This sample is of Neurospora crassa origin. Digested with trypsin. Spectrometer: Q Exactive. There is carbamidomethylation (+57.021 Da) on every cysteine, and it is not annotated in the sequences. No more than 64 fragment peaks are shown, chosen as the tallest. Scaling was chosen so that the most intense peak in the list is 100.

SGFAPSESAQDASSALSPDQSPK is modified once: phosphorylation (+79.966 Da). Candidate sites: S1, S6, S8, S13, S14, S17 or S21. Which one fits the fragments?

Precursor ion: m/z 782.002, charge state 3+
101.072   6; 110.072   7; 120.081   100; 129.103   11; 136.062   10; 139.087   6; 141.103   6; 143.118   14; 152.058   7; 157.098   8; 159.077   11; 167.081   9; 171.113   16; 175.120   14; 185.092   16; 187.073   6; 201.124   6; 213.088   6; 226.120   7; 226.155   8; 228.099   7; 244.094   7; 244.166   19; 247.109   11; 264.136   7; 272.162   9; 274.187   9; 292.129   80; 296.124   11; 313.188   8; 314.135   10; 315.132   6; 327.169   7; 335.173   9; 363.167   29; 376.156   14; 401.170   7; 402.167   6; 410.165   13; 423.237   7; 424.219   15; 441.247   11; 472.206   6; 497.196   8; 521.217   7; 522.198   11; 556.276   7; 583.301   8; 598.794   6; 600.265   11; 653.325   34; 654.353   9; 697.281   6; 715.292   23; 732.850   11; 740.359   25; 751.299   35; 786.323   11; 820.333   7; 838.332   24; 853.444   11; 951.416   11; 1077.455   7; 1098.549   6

Localization to S21 is in line with y_6++ at 376.156 and y_6+ at 751.299; localization to S17 is not. Looking at y_6++ at 376.156, y_6+ at 751.299 and y_7+ at 838.332, the match is with S21, not with S14. Ion evidence (y_6++ at 376.156, y_6+ at 751.299 and y_7+ at 838.332) fits S21, not S13. The modification is located at S21, i.e. SGFAPSESAQDASSALSPDQS(ph)PK.

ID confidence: firm, 99%
Assigned peaks:
244.166 y_2+
751.299 y_6+
376.156 y_6++
838.332 y_7+
951.416 y_8+
292.129 b_3+
363.167 b_4+
1077.455 b_11+
129.103 y_1-H2O+
226.155 y_2-H2O+
313.188 y_3-H3PO4+
157.098 y_3-H3PO4++
441.247 y_4-H3PO4+
521.217 y_4-H2O+
522.198 y_4-NH3+
556.276 y_5-H3PO4+
653.325 y_6-H3PO4+
327.169 y_6-H3PO4++
740.359 y_7-H3PO4+
820.333 y_7-H2O+
853.444 y_8-H3PO4+
1098.549 y_11-H3PO4+
264.136 a_3+
335.173 a_4+
159.077 SA internal
167.081 PS-H2O internal
185.092 PS internal
187.073 DA internal
201.124 LS internal
213.088 PD internal
244.094 QD internal
272.162 SAL internal
296.124 PSE-H2O internal
314.135 PSE internal
315.132 AQD internal
401.170 PSES internal
472.206 PSESA internal
600.265 PSESAQ internal
101.072 Imm-Q
120.081 Imm-F